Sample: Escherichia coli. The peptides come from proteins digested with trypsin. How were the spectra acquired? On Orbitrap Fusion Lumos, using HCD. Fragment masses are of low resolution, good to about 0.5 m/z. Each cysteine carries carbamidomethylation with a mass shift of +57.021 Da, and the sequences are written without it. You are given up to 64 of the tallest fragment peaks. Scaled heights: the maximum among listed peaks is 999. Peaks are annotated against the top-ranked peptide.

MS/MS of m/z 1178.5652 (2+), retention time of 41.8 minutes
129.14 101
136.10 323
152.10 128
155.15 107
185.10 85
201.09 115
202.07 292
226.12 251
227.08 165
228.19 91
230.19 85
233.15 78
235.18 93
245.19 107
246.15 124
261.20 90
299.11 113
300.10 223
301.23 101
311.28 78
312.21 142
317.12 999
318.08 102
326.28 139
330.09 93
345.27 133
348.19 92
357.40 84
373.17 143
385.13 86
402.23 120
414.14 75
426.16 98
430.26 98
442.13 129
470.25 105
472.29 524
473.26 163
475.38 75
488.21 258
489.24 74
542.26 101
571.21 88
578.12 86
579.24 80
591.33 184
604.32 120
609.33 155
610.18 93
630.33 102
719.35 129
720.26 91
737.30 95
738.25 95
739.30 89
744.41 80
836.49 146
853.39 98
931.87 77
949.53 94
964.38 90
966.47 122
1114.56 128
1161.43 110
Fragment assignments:
| m/z | ion |
|---|---|
| 129.14 | y1-H2O |
| 185.10 | b2-NH3 |
| 202.07 | b2 |
| 246.15 | y2 |
| 299.11 | b3-H2O |
| 300.10 | b3-NH3 |
| 317.12 | b3 |
| 402.23 | a4 |
| 430.26 | b4 |
| 472.29 | y4 |
| 473.26 | y4 iso1 |
| 591.33 | y5-H2O |
| 609.33 | y5 |
| 719.35 | y6-H2O |
| 737.30 | y6 |
| 836.49 | y7 |
| 949.53 | y8 |
Match: SNDIPGAFDAANSM(+15.99)LVQHPEVK [high]
Mass error: -0.3 ppm
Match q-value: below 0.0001
Protein: L-arabinose-binding periplasmic protein (araF, P02924)